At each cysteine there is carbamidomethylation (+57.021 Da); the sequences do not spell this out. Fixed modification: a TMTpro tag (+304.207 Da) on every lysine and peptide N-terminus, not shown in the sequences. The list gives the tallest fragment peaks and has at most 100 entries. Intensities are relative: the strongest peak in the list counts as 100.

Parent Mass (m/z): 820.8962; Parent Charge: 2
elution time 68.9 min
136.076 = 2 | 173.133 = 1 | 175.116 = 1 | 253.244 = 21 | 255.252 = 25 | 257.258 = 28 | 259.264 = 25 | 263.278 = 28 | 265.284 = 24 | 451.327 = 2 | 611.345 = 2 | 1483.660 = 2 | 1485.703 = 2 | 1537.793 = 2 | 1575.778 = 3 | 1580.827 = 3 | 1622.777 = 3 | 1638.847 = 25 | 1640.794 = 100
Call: CDESSFCK (low)
Assigned peaks:
- 451.327: y1
- 611.345: y2
- 1640.794: p

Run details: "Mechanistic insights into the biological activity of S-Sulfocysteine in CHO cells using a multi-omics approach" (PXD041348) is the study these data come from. Organism: Cricetulus griseus. Protease used: trypsin. The mass spectrometer was timsTOF Pro.